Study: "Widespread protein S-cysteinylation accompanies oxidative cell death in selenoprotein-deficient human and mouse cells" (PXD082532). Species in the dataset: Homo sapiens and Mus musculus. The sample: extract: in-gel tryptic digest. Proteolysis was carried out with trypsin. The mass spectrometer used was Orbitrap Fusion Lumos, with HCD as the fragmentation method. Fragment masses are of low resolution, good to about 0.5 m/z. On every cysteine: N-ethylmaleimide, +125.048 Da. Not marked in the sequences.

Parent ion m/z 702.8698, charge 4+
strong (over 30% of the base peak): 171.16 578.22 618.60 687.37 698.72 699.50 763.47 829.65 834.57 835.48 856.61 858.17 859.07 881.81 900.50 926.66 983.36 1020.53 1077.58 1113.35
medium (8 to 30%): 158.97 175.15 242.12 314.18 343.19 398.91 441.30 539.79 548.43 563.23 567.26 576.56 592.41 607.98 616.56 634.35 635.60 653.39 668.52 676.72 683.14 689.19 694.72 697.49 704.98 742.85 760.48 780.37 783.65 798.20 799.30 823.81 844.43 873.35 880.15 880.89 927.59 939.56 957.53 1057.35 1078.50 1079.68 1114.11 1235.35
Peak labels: 171.16 is b1, 175.15 is y1, 242.12 is b2, 343.19 is b3, 563.23 is y5, 576.56 is b11²⁺, 578.22 is b17³⁺, 607.98 is y11²⁺, 634.35 is y6, 697.49 is b7, 698.72 is precursor-H2O⁴⁺, 704.98 is y20³⁺, 760.48 is b15-H2O²⁺, 763.47 is y7, 798.20 is b16²⁺, 829.65 is y16²⁺, 834.57 is y8, 844.43 is b8, 856.61 is y25³⁺, 858.17 is y17²⁺, 926.66 is y18²⁺, 939.56 is b9-H2O, 957.53 is b9, 983.36 is y19²⁺, 1020.53 is y9, 1077.58 is y10, 1078.50 is y10 isotope, 1113.35 is y21²⁺
Rank 1: [Acetyl]-KATAAVIFLHGLGDTGHGWAEAFAGIR
Estimated probability: 85%
Calculated mass: 2807.4507 Da
Matched intensity: 56%
Bond coverage: 17 of 26
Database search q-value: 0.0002
Order not shown by the fragments: A4-V6, L12-G16, F23-I26